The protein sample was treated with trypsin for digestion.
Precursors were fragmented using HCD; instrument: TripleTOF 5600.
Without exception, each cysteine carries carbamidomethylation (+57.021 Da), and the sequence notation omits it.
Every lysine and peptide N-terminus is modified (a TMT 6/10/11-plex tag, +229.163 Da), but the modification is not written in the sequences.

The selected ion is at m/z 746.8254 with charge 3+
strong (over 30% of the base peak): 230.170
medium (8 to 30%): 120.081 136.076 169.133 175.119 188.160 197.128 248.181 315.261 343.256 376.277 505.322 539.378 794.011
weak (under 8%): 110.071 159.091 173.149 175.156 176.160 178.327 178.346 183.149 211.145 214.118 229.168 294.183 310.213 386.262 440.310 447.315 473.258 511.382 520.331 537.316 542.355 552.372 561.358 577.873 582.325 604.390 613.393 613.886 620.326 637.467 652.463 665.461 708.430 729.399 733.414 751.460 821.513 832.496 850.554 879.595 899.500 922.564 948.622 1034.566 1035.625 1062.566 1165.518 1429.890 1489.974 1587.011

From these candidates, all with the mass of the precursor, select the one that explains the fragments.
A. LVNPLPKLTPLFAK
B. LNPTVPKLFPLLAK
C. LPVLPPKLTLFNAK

Answer: C
Ion types: b and y; matched: 4 for A, 4 for B and 15 for C.

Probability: 99%
Peak assignments:
ion	m/z
Imm-F	120.081
cleaved tag	230.170
internal PVL	310.213
a1	315.261
b1	343.256
y1	376.277
b2	440.310
y2	447.315
a3	511.382
b3	539.378
internal PPK	552.372
y3	561.358
b4	652.463
internal LPPK	665.461
y4	708.430
y10++	794.011
y5	821.513
y11++	850.554
internal PPKLTL	879.595
y6	922.564
y13++	948.622
y9	1489.974
y10	1587.011